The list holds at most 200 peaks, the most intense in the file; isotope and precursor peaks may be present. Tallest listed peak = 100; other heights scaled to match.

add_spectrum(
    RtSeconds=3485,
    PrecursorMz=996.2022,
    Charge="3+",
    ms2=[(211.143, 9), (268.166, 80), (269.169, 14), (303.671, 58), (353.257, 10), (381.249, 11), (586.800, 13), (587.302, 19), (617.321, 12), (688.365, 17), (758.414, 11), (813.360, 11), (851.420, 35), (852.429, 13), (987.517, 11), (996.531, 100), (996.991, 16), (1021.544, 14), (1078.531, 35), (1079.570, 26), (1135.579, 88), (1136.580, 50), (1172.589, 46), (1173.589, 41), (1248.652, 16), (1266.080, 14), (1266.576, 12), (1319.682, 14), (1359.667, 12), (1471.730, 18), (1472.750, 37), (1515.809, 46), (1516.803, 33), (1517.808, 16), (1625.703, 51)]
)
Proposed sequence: PLTVGNYLENAWLPVALGGGLYADNQIK
How sure: 0.90
PTMs: none
Chemical formula: C138H212N34O40
Theoretical neutral mass: 2985.5600 Da
Bonds covered: 12 of 27
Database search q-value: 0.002
Termini: one end was not made by the enzyme
Peak labels: 1135.579: y11, 268.166: internal PVA, 1136.580: y11 13C, 1515.809: y15, 1172.589: b11, 1173.589: b11 13C, 851.420: y7, 1078.531: y10, 1516.803: y15 13C, 1471.730: b13, 688.365: y6, 1248.652: y12, 1517.808: y15 13C2, 1319.682: y13, 1021.544: y9, 269.169: internal PVA 13C, 852.429: y7 13C, 617.321: y5, 987.517: b9, 758.414: y15(2+), 381.249: internal LPVA, 211.143: b2

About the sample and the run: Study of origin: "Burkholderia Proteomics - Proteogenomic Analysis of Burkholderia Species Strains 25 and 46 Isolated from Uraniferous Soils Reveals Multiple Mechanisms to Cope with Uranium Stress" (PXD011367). Sample species: Burkholderia sp. H5.7(2011). Conditions of this sample: strain: SRS-46; genome: SAMN08567954; material: cells; treatment: untreated (no uranium); dose: 0 µM uranium; time: 1 day; medium: 4 M medium with 0.04% yeast extract. Enzyme used for proteolysis: trypsin. For these measurements the instrument was Q Exactive.